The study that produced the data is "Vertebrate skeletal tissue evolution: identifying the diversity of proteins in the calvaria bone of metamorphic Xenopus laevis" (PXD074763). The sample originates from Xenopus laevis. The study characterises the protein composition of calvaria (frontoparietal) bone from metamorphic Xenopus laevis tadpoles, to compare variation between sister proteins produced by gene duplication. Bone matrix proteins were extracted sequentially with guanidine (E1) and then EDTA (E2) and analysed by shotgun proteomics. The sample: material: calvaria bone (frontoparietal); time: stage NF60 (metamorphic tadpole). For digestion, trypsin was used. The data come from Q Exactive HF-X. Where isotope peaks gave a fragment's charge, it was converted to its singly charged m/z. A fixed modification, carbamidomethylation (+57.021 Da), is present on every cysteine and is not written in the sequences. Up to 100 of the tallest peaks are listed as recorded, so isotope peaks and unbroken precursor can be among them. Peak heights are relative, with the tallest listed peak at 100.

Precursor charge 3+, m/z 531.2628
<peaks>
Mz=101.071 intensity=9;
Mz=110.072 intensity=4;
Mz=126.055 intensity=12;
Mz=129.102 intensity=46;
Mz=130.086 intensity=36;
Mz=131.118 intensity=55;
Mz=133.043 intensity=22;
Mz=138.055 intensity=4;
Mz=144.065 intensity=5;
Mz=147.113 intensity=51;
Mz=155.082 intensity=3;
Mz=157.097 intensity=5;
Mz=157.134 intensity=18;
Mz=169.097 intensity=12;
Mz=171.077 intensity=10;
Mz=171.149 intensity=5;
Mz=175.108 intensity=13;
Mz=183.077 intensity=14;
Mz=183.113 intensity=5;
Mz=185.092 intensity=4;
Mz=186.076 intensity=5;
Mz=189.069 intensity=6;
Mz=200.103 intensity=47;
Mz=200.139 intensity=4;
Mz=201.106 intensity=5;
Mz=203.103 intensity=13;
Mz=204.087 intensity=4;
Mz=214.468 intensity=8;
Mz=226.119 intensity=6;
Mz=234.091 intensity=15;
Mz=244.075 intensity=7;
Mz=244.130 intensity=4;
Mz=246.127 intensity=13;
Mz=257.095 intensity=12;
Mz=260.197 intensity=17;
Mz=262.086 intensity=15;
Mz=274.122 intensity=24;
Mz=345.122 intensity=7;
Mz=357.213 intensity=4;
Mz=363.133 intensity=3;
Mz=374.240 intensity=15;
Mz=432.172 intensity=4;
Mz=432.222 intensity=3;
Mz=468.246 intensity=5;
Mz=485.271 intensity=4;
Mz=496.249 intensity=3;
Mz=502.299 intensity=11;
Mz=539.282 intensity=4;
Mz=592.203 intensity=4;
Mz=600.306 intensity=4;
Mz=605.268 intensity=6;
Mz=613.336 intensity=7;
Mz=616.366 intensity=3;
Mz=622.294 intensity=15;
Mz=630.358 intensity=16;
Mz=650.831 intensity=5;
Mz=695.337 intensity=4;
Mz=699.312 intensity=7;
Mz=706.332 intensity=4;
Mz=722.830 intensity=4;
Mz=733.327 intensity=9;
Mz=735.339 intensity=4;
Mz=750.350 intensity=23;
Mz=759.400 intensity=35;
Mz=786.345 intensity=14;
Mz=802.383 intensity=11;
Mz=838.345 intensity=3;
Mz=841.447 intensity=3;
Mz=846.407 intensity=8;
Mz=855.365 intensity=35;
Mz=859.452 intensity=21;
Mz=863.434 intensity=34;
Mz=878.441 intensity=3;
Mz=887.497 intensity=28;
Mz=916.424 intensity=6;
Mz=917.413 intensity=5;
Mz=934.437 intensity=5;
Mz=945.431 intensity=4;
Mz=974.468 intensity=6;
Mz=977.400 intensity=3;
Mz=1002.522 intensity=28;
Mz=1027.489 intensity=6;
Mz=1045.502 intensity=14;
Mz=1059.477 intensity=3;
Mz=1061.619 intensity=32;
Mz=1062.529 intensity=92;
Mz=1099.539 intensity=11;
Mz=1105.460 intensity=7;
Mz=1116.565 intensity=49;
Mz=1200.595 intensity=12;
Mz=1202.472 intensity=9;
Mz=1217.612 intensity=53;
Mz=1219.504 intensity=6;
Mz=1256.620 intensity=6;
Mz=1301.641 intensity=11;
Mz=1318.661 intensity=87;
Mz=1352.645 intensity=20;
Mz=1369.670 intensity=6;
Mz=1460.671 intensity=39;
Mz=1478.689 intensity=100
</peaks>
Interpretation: ICTTNDKEQQNIK
Confidence: 0.99
Also possible: none
Modifications: only the fixed ones
Matched intensity: 54%
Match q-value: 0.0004
Precursor neutral mass: 1590.767 Da
Order not shown by the fragments: none
Labelled peaks:
ion	m/z
immonium Q	101.071
y1-H2O	129.102
y1-NH3	130.086
immonium C(cam)	133.043
y1	147.113
int. TT-CO	175.108
int. TT-H2O	185.092
int. TT	203.103
int. CT-CO	234.091
int. CT-H2O	244.075
int. DK	244.130
a2	246.127
y2	260.197
int. CT	262.086
b2	274.122
int. CTT-H2O	345.122
y3-NH3	357.213
int. CTT	363.133
y3	374.240
int. TTND	432.172
y4-NH3	485.271
y4	502.299
y10-H2O(2+)	600.306
y5-NH3	613.336
y5	630.358
y11-H2O(2+)	650.831
y6	759.400
y7	887.497
y8	1002.522
y9-NH3	1099.539
y9	1116.565
y10-NH3	1200.595
y10	1217.612
y11-NH3	1301.641
y11	1318.661
y12-H2O	1460.671
y12	1478.689